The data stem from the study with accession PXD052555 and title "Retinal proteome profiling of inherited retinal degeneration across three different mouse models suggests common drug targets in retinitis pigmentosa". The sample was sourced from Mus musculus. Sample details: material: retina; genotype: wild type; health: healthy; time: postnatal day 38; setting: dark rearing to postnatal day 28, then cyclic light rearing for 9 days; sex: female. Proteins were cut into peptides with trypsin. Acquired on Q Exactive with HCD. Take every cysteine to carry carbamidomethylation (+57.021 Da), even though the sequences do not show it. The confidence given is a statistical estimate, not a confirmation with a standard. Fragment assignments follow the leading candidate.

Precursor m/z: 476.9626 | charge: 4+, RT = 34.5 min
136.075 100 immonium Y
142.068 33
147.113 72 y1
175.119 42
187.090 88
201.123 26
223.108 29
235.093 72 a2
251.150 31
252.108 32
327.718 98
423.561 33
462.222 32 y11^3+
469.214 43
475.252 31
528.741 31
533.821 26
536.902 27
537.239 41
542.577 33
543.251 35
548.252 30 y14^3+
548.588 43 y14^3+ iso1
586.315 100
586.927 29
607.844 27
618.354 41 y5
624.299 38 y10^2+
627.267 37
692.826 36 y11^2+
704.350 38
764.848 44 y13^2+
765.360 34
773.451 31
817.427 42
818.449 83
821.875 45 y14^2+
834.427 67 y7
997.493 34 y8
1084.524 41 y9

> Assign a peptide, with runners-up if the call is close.
MMNGSHYSYSESRVEK (confidence 0.99)

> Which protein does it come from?
Parkinson disease protein 7 homolog (Park7, Q99LX0), residues 133 to 148.

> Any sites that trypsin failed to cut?
Cleavage did not occur after R13; the total is 1.

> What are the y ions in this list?
y1, y5, y7, y8, y9, y10, y11, y13 and y14.

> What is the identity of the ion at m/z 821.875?
The ion y14^2+ gives the peak at m/z 821.875; it corresponds to the last 14 residues (NGSHYSYSESRVEK), charge 2+.